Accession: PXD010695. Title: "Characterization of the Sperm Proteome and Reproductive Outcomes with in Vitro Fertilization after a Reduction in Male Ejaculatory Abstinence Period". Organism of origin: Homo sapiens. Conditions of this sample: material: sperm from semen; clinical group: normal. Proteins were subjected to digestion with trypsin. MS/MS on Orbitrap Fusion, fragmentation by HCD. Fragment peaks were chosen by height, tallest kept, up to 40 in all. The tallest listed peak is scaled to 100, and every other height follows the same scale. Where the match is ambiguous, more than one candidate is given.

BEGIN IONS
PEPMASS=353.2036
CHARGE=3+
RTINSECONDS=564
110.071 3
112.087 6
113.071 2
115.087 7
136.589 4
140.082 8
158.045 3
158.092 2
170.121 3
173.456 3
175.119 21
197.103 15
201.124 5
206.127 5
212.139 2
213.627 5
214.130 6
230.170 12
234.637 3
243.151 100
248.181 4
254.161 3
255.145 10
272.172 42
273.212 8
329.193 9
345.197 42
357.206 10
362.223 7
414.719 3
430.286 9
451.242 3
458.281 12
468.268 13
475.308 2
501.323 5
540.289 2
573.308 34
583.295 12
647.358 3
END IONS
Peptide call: [+229.1629]-DIDGRPR (0.98)
Modified residues: a TMT 6/10/11-plex tag on the N-terminus
Molecular formula: C41[13C]4H77N14[15N]O14
Error: +1.0 ppm
Bonds covered: 5 of 6
Protein: Cilia- and flagella-associated protein 70 (CFAP70, Q5T0N1)
Protein positions: 421-427
Protein's organism: Homo sapiens
Observed mass: 1056.589 Da
Order not shown by the fragments: G4-R5
Peak annotations: y4^2 = 243.151 | y2 = 272.172 | b1 = 345.197 | b3 = 573.308 | y1 = 175.119 | y4-17 = 468.268 | b2 = 458.281 | y5-17 = 583.295 | intact tag = 230.170 | y6^2 = 357.206 | y2-17 = 255.145 | a2 = 430.286 | internal-GR = 214.130 | imm(R-17) = 112.087 | y3-17^2 = 206.127 | y2^2 = 136.589 | y4-17^2 = 234.637 | y2-18 = 254.161 | y1-17 = 158.092